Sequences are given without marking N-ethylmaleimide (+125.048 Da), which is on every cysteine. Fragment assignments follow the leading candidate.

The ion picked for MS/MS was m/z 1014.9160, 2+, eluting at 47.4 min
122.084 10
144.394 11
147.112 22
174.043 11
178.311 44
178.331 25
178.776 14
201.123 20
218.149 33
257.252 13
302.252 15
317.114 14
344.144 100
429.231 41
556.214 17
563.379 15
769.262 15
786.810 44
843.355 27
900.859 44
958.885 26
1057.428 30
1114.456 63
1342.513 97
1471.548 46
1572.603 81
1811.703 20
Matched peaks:
- 147.112: y1 +K
- 218.149: y2 +A
- 1057.428: y9
- 1114.456: y10 +G
- 1342.513: y11 +C
- 1471.548: y12 +E
- 1572.603: y13 +T
- 786.810: y13++
- 843.355: y14++ +I
- 900.859: y15++ +D
- 344.144: b3 +LDD
- 1811.703: b15
- 201.123: a2
Potential peptides:
  LDDITECGGCHSTNDAK: near certain
Molecular formula: C81H125N23O34S2; Calculated mass: 2027.8201 Da; Precursor error: -1.3 ppm; Bonds covered: 9 of 16; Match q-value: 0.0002; Residues whose order the peaks leave open: L1-D2, G9-D15

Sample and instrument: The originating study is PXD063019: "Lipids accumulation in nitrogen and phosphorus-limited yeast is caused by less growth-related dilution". Species listed for the study: Yarrowia lipolytica and Rhodotorula toruloides. The sample: strain: IFO0880; material: cells; method: label-free data-dependent acquisition, Orbitrap Fusion Lumos. The protein sample was treated with trypsin for digestion. Fragmentation was carried out by HCD.